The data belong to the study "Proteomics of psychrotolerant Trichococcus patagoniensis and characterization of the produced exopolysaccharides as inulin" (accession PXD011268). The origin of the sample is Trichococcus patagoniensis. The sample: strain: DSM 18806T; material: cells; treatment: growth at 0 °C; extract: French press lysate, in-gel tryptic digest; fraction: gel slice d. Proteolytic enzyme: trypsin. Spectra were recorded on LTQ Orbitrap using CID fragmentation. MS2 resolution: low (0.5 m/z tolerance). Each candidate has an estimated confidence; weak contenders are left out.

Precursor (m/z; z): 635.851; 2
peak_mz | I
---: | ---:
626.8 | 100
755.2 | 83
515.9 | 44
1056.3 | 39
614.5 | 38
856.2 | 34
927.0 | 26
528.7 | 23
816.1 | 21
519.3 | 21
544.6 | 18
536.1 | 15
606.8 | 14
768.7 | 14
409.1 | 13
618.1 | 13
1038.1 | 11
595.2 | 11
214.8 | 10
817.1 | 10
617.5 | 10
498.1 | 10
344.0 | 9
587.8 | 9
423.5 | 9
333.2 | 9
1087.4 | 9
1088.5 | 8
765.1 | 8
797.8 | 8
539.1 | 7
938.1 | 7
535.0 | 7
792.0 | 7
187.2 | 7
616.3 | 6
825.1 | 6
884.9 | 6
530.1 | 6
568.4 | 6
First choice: DVEATPVLLDAK
Certainty: 99%
Other candidates: none
Mods: none | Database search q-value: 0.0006 | Taxon: Trichococcus patagoniensis | Observed mass: 1269.687 Da
What each peak is:
- 333.2: y3
- 755.2: y7
- 856.2: y8
- 1056.3: y10
- 528.7: y10(2+)
- 214.8: b2
- 344.0: b3
- 515.9: b5
- 825.1: b8
- 938.1: b9
- 498.1: b5-18
- 595.2: b6-18
- 626.8: p-18(2+)